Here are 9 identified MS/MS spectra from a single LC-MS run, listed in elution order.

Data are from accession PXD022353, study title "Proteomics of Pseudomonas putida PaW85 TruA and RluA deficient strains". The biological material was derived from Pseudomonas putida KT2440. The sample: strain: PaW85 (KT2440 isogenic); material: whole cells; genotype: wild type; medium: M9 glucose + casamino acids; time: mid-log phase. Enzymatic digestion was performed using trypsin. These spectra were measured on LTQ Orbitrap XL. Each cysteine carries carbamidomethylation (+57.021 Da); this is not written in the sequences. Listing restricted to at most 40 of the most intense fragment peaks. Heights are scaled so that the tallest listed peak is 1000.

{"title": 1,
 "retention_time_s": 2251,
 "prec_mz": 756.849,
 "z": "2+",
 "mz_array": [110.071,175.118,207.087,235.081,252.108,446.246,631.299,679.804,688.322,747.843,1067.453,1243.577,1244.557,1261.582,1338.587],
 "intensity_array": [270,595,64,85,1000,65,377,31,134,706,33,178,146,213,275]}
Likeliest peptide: HNPSNPSFADRDR (90%)
Ion assignments: 175.118 = y1; 446.246 = y3; 1261.582 = y11; 631.299 = y11 2+; 688.322 = y12 2+; 252.108 = b2; 1067.453 = b10; 1338.587 = b12; 1243.577 = y11-H2O; 1244.557 = y11-NH3; 679.804 = y12-NH3 2+; 235.081 = b2-NH3; 747.843 = p-H2O 2+; 110.071 = imm. H

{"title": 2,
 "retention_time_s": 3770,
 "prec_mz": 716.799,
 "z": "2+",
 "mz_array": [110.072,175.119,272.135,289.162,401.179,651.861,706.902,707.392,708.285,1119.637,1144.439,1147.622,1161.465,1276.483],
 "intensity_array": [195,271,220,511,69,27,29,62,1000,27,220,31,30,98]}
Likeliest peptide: RDEYGSCFENR (99%)
Ion assignments: 175.119 = y1; 289.162 = y2; 1161.465 = y9; 1276.483 = y10; 272.135 = b2; 401.179 = b3; 1144.439 = b9

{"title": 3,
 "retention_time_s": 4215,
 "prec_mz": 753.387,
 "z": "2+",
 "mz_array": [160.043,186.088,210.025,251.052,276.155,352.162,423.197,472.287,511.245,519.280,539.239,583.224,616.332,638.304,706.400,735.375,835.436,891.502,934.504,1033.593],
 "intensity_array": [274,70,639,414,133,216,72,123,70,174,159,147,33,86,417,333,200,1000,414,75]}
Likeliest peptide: ANTDAVVEPHPSIR (90%)
Ion assignments: 472.287 = y4; 706.400 = y6; 835.436 = y7; 934.504 = y8; 1033.593 = y9; 186.088 = b2

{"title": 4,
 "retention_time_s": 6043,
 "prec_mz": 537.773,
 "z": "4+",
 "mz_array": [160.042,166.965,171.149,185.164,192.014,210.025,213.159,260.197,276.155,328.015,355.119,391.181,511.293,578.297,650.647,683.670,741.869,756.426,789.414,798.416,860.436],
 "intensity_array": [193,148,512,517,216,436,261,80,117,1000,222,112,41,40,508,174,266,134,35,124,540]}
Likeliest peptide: VVCGHIGGMSEHKGYYLLK (90%)
Ion assignments: 260.197 = y2; 756.426 = y6; 511.293 = y8 2+; 741.869 = y13 2+; 798.416 = y14 2+; 578.297 = y15 3+; 650.647 = y17 3+; 683.670 = y18 3+; 789.414 = y14-H2O 2+; 171.149 = a2; 355.119 = int. CGH

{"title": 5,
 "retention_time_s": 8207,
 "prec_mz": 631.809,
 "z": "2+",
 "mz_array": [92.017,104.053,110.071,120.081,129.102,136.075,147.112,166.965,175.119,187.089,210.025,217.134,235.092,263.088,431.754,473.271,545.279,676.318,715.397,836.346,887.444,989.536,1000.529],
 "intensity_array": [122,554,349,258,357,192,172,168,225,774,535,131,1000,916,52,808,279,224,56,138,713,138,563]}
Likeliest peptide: MMLGDLEPTAGK (90%)
Ion assignments: 147.112 = y1; 473.271 = y5; 715.397 = y7; 887.444 = y9; 1000.529 = y10; 263.088 = b2; 129.102 = y1-H2O; 235.092 = a2; 104.053 = imm. M

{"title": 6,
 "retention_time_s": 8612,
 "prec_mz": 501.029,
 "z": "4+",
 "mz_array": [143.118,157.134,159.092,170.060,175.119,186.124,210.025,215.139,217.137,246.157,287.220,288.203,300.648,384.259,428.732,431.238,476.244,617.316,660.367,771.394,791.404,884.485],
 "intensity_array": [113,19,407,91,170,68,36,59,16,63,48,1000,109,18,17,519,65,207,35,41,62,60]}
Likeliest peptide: ALKAIEDTKFVPAWGQAR (90%)
Ion assignments: 175.119 = y1; 246.157 = y2; 431.238 = y4; 617.316 = y5; 884.485 = y8; 384.259 = b4; 300.648 = y5-NH3 2+; 157.134 = a2; 159.092 = imm. W

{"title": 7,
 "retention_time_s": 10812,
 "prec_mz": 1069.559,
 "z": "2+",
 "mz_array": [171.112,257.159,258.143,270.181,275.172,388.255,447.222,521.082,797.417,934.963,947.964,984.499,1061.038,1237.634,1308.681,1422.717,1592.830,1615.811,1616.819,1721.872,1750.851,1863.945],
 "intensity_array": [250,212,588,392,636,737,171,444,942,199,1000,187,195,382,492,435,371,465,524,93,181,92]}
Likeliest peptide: VAVFEGLNAGDKDFSSIIQK (90%)
Ion assignments: 275.172 = y2; 388.255 = y3; 1237.634 = y11; 1308.681 = y12; 1422.717 = y13; 1592.830 = y15; 1721.872 = y16; 934.963 = y17 2+; 984.499 = y18 2+; 171.112 = b2; 270.181 = b3; 1750.851 = b17; 1863.945 = b18; 257.159 = y2-H2O; 258.143 = y2-NH3; 1061.038 = p-NH3 2+; 447.222 = int. AVFE

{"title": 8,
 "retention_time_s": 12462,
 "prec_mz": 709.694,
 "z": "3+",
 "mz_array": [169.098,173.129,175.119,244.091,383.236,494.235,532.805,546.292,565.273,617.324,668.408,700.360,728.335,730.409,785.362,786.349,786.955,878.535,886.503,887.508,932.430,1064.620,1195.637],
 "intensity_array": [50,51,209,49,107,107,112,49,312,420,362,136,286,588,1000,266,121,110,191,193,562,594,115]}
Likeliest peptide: VIRAEVPLGEMFGYATSMR (99%)
Ion assignments: 175.119 = y1; 494.235 = y4; 565.273 = y5; 728.335 = y6; 785.362 = y7; 932.430 = y8; 668.408 = b6; 383.236 = b7 2+; 878.535 = b8; 1064.620 = b10; 532.805 = b10 2+; 1195.637 = b11; 700.360 = b13 2+

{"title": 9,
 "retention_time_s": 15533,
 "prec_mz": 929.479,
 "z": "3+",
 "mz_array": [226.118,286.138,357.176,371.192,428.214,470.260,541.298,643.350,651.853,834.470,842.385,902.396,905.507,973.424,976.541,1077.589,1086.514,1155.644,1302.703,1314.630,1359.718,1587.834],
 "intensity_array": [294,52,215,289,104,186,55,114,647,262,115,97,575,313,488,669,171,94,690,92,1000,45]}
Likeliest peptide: AIADVAADDMILDIGPQTAANFAELLK (99%)
Ion assignments: 834.470 = y7; 905.507 = y8; 976.541 = y9; 1077.589 = y10; 1302.703 = y12; 651.853 = y12 2+; 1359.718 = y13; 1587.834 = y15; 371.192 = b4; 470.260 = b5; 541.298 = b6; 842.385 = b9; 973.424 = b10; 1086.514 = b11; 1314.630 = b13; 643.350 = y12-NH3 2+; 226.118 = int. PQ; 286.138 = int. ADV; 357.176 = int. ADVA